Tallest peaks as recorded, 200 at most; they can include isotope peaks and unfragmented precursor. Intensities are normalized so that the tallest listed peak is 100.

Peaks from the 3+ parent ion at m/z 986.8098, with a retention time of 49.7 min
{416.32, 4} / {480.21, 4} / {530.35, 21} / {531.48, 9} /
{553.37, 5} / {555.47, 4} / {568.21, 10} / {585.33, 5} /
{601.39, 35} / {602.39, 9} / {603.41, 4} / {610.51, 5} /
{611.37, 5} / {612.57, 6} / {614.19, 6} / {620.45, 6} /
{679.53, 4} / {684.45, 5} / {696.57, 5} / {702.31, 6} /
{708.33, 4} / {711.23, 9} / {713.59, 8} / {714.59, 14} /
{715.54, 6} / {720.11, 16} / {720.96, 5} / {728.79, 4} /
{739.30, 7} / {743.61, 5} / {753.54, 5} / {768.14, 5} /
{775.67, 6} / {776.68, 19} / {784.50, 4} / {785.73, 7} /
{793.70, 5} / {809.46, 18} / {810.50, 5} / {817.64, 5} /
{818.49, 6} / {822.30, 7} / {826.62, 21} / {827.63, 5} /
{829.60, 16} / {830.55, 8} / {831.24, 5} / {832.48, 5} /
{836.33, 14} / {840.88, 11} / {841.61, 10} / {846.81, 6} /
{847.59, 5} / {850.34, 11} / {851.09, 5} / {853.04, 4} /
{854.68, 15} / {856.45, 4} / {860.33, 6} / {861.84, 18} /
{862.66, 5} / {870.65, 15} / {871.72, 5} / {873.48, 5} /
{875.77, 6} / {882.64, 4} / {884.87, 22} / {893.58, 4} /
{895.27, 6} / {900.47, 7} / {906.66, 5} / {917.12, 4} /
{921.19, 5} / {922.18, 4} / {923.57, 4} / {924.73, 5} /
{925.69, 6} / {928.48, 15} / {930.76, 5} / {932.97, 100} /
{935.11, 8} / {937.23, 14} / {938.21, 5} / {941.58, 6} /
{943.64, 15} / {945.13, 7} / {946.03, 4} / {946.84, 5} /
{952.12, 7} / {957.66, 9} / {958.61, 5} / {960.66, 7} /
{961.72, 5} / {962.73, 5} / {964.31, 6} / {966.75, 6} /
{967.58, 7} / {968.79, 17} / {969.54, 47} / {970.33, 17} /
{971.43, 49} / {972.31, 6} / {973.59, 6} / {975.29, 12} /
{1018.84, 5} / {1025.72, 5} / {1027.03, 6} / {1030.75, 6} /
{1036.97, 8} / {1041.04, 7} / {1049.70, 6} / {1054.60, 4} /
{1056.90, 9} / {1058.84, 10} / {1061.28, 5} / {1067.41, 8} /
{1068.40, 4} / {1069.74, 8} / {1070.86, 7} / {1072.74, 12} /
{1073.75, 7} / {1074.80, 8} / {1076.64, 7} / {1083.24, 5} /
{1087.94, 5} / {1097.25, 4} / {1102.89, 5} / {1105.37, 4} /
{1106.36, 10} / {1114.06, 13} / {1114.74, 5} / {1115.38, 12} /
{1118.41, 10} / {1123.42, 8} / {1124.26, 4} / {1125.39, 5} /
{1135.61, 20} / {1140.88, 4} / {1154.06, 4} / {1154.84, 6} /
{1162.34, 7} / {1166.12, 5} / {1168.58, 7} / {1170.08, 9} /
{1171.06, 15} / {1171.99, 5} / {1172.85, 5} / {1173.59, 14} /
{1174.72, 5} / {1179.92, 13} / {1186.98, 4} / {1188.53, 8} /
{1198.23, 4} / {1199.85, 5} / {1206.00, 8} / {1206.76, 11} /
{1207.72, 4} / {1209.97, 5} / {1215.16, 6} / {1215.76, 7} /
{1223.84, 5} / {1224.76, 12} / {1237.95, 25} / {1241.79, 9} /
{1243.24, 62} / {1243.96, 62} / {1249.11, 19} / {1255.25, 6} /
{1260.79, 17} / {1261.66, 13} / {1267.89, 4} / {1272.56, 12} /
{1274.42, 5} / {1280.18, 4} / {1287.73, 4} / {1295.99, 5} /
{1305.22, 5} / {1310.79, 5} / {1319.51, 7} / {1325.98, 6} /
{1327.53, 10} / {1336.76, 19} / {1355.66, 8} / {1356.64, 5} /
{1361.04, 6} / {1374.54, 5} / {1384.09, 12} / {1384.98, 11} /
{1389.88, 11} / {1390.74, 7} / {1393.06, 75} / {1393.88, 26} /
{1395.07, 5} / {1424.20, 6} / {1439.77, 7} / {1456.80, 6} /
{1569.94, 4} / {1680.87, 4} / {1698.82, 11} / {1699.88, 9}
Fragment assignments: 416.32 [y_3]; 530.35 [y_4]; 531.48 [y_4 M+1]; 585.33 [b_5]; 601.39 [y_5]; 602.39 [y_5 M+1]; 713.59 [b_6]; 714.59 [y_6]; 715.54 [y_6 M+1]; 720.11 [b_13-H2O(2+)]; 776.68 [b_14-H2O(2+)]; 809.46 [b_7-NH3]; 810.50 [b_7-NH3 M+1]; 826.62 [b_7]; 827.63 [b_7 M+1]; 829.60 [y_7]; 830.55 [y_7 M+1]; 850.34 [b_15(2+)]; 941.58 [b_8]; 957.66 [y_8]; 958.61 [y_8 M+1]; 1067.41 [y_19(2+)]; 1069.74 [b_9]; 1070.86 [b_9 M+1]; 1072.74 [y_9]; 1073.75 [y_9 M+1]; 1173.59 [y_10]; 1174.72 [y_10 M+1]; 1179.92 [b_21(2+)]; 1224.76 [b_11-NH3]; 1241.79 [b_11]; 1260.79 [y_11]; 1261.66 [y_11 M+1]; 1272.56 [b_23(2+)]; 1355.66 [b_12]; 1356.64 [b_12 M+1]; 1389.88 [y_12]; 1390.74 [y_12 M+1]; 1393.06 [b_25(2+)]; 1456.80 [b_13]; 1569.94 [b_14]; 1698.82 [b_15]; 1699.88 [b_15 M+1]
Best match: QDVNQQLDQTANTLESTDQDIANQIR (near certain)
Precursor mass error: +3.8 ppm; Bond coverage: 19 of 25; From protein: Protein YukE (yukE, C0SP85); Taxon: Bacillus subtilis; Neutral mass: 2957.408 Da; Specificity: one end was not made by the enzyme

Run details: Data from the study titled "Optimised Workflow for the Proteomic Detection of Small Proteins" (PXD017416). The sample material stems from Bacillus subtilis subsp. subtilis str. 168. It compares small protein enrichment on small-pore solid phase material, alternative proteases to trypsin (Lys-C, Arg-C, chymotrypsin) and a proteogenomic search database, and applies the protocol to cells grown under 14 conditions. Sample conditions: strain: 168 trp+; material: cells (intracellular proteins); extract: Arg-C digest; method: LTQ Orbitrap Elite, CID. Protease used: trypsin. The spectra were recorded with CID fragmentation. Low-resolution MS/MS; allow 0.5 m/z on fragment masses.